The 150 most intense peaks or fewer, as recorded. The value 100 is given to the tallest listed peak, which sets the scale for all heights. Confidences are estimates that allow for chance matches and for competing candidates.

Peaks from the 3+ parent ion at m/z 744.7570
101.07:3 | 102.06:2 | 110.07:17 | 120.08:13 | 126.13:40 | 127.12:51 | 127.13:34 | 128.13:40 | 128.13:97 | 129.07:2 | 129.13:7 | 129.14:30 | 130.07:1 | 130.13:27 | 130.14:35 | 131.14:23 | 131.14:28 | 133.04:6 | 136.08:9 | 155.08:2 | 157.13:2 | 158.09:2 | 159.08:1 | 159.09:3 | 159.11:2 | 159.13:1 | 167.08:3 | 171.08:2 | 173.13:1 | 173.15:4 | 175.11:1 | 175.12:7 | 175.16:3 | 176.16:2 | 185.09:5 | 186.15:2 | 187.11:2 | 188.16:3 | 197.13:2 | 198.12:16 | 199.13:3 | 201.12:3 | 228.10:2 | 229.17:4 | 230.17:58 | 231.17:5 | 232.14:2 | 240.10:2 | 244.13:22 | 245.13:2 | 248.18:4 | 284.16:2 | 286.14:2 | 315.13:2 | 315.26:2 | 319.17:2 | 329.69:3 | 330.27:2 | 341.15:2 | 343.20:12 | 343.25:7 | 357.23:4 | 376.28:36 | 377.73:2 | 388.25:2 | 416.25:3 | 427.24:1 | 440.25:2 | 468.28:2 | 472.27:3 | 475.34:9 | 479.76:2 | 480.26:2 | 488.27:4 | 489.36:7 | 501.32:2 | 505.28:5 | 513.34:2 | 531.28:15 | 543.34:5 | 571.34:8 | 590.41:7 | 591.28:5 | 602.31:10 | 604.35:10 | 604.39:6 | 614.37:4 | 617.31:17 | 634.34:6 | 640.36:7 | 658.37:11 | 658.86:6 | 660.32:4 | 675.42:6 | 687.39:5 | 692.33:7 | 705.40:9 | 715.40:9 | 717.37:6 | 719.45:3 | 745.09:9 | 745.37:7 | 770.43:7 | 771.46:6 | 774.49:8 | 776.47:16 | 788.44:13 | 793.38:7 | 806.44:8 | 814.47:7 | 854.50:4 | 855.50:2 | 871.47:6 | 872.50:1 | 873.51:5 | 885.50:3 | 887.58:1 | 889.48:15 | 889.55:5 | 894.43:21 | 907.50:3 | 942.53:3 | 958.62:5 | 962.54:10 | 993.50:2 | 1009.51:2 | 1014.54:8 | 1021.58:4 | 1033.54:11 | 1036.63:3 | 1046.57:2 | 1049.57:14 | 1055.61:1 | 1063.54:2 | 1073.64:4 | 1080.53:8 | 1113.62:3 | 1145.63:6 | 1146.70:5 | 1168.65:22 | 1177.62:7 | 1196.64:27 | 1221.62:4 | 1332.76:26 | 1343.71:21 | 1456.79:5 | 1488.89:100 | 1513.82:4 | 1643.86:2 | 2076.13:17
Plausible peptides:
- [+229.1629]-DK[+229.1629]MESFFLGETLK[+229.1629] (99%)
Mods: a TMT 6/10/11-plex tag on the N-terminus, a TMT 6/10/11-plex tag on K2 and a TMT 6/10/11-plex tag on K13 | Elemental formula: C94[13C]12H169N18[15N]3O28S | Calculated mass: 2231.2480 Da | Backbone bonds with an ion: 9 of 12 | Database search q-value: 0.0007 | Protein match: Endoplasmic reticulum mannosyl-oligosaccharide 1,2-alpha-mannosidase (MAN1B1, Q9UKM7) | Observed mass: 2231.249 Da | Order not shown by the fragments: D1-E4
Interpreted peaks: 376.28 (y1 +K[+229.1629]), 489.36 (y2 +L), 590.41 (y3 +T), 719.45 (y4 +E), 776.47 (y5 +G), 889.55 (y6 +L), 1036.63 (y7 +F), 962.54 (b4), 1049.57 (b5 +S), 1196.64 (b6 +F), 1343.71 (b7 +F), 1456.79 (b8 +L), 1513.82 (b9 +G), 1021.58 (a5), 1168.65 (a6), 102.06 (Imm-E), 120.08 (Imm-F), 230.17 (cleaved tag), 126.13 (reporter), 127.12 (reporter), 127.13 (reporter), 128.13 (reporter), 128.13 (reporter), 129.13 (reporter), 129.14 (reporter), 130.13 (reporter), 130.14 (reporter), 131.14 (reporter), 131.14 (reporter), 231.17 (cleaved tag isotope)

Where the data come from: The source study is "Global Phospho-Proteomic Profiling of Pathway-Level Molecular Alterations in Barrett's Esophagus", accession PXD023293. Taxon: Homo sapiens. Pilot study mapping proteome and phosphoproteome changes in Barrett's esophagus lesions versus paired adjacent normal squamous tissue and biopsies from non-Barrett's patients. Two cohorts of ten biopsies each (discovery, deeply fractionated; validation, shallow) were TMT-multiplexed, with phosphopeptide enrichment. The sample: material: esophageal biopsy; multiplexed: Barrett's esophagus, paired adjacent normal and non-Barrett's control biopsies. The enzyme used for digestion was trypsin. Spectra were acquired on Q Exactive HF-X. Fragment peaks have been charge-reduced to 1+ wherever their charge could be determined.